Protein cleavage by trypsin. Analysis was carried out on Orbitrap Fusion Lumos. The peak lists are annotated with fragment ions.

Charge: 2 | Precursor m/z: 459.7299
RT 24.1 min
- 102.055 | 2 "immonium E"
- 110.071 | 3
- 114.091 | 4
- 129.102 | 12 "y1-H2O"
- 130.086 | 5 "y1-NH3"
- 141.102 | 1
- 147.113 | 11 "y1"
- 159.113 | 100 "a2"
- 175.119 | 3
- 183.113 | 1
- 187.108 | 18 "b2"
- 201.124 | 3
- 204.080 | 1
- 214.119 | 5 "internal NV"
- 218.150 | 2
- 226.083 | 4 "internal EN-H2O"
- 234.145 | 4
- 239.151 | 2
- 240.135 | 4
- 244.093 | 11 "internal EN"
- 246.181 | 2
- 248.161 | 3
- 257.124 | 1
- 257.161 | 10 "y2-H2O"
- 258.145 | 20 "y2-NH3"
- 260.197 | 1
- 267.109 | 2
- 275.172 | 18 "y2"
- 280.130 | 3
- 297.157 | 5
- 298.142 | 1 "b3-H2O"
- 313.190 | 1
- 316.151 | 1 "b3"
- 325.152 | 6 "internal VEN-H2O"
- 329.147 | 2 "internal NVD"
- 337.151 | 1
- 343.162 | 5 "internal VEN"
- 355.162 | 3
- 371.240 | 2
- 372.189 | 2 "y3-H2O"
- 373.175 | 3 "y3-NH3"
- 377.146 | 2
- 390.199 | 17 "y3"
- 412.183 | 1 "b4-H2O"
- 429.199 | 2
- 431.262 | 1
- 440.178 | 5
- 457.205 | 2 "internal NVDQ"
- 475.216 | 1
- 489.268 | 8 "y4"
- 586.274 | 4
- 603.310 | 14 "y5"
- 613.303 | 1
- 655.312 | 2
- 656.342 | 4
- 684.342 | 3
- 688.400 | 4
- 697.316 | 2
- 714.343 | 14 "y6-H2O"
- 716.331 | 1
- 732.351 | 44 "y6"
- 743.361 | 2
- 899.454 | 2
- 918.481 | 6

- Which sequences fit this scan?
  SVENVDQK, probability 0.99

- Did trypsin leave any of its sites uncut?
  No missed sites.

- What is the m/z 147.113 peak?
  The annotation at m/z 147.113 is y1, which stands for the last residue (K), charge 1+.

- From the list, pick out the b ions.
  b2 and b3.